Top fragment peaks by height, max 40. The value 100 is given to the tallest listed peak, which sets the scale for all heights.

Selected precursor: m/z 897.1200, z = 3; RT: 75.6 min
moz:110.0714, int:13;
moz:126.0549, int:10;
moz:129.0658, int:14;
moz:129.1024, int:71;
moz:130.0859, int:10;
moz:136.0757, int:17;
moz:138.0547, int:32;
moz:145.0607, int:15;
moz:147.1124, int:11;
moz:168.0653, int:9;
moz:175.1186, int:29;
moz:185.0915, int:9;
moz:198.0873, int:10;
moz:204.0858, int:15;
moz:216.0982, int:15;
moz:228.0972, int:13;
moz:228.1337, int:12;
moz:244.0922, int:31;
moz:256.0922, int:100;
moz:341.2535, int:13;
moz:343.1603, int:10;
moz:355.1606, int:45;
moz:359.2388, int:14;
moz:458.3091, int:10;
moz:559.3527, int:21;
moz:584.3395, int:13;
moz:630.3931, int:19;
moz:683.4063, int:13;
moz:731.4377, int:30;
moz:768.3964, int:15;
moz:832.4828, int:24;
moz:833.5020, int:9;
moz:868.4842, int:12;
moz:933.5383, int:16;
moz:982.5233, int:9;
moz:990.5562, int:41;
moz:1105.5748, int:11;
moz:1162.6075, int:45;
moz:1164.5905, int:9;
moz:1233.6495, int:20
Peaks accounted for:
  175.1186 y1
  359.2388 y3
  458.3091 y4
  559.3527 y5
  630.3931 y6
  731.4377 y7
  832.4828 y8
  933.5383 y9
  990.5562 y10
  1105.5748 y11
  1162.6075 y12
  1233.6495 y13
  341.2535 b3
  584.3395 b5
  683.4063 b6
  868.4842 b8
  982.5233 b9
  129.0658 AG internal
  198.0873 NT-H2O internal
  216.0982 NT internal
  228.1337 VQ internal
  244.0922 QD internal
  343.1603 VQD internal
Shortlist:
1) KLVQDVANNTNEEAGDGTTTATVLAR with an M+1 precursor	90%
Matched intensity: 52%; Protein match: 60 kDa heat shock protein, mitochondrial (HSPD1, P10809); Residues: 96-121; Organism: Homo sapiens; Neutral mass: 2688.338 Da (M+1 peak); Order not fixed by the main ion series: K1-V3, Q4-D5, A7-N8, T10-E13, L24-A25

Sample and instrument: Species of origin: Homo sapiens. Sample details: strain: HUVEC (primary human umbilical vein endothelial cells); material: endothelial cells; treatment: interleukin 1-beta; extract: cytoplasmic fraction; method: Q Exactive, data-dependent acquisition, label-free. Ion dissociation was performed by HCD.